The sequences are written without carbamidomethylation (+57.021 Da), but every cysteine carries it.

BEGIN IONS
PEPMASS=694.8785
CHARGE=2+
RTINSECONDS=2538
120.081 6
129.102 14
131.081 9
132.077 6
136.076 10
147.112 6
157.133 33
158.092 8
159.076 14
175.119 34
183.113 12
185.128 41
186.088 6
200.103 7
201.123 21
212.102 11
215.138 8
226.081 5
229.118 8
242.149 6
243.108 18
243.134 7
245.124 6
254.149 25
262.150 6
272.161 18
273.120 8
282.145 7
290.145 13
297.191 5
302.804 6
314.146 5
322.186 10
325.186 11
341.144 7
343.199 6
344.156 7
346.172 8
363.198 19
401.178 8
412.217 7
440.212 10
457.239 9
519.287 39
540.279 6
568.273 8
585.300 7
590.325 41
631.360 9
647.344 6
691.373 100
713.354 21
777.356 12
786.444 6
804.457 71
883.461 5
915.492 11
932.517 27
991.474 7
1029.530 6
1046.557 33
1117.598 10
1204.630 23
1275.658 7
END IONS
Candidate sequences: {"IASANQLTAGVTSR": "confident, 99%"}
Modifications: none
Calculated monoisotopic mass: 1387.7419 Da
Share of listed intensity explained: 79%
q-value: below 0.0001
Protein: LPS-assembly protein LptD (imp, B4F2H9)
Protein's organism: Proteus mirabilis
Neutral mass: 1387.742 Da
Fragment ions:
175.12,y1 +R
262.15,y2 +S
363.20,y3 +T
519.29,y5 +GV
590.33,y6 +A
691.37,y7 +T
804.46,y8 +L
932.52,y9 +Q
1046.56,y10 +N
1117.60,y11 +A
1204.63,y12 +S
1275.66,y13 +A
185.13,b2 +IA
272.16,b3 +S
343.20,b4 +A
457.24,b5 +N
585.30,b6 +Q
158.09,y1-NH3
245.12,y2-NH3
346.17,y3-NH3
786.44,y8-H2O
915.49,y9-NH3
1029.53,y10-NH3
254.15,b3-H2O
325.19,b4-H2O
440.21,b5-NH3
568.27,b6-NH3
157.13,a2
131.08,internal-AS-CO
159.08,internal-AS
183.11,internal-VT-H2O
186.09,internal-AN
201.12,internal-VT
215.14,internal-LT
242.15,internal-QL
243.11,internal-NQ
273.12,internal-SAN
314.15,internal-ANQ
344.16,internal-ASAN
401.18,internal-SANQ

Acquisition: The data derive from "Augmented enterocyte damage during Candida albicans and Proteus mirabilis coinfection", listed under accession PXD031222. The study's record names Candida albicans and Proteus mirabilis HI4320. Recorded for this sample: strain: HI4320; medium: KBM cell culture medium; treatment: none (unconditioned medium); time: 5 h. For digestion, trypsin was used. Data acquired on Q Exactive HF.